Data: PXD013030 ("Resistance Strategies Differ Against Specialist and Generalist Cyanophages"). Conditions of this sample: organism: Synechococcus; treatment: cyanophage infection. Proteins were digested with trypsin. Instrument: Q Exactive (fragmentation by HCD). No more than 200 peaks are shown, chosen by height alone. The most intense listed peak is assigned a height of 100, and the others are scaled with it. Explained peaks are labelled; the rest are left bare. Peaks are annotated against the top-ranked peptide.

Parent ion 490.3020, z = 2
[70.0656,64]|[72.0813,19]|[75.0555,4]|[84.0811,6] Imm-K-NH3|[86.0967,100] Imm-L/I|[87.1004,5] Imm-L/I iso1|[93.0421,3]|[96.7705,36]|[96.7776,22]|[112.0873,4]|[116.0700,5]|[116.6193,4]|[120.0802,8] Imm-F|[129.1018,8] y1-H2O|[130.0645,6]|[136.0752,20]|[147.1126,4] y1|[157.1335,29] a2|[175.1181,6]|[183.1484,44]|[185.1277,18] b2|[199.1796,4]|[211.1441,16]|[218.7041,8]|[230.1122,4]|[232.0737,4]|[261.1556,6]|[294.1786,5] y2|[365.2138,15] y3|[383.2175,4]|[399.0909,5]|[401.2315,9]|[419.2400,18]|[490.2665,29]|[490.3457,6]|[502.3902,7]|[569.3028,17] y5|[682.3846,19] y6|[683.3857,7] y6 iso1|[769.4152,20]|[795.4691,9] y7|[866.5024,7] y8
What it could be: {"LALLGFAFK": "99%"}
PTMs: none | Monoisotopic mass: 978.5902 Da | Mass error: -0.8 ppm | Share of listed intensity explained: 40% | Cleavages seen: 7 of 8 | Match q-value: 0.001 | Neutral mass: 978.589 Da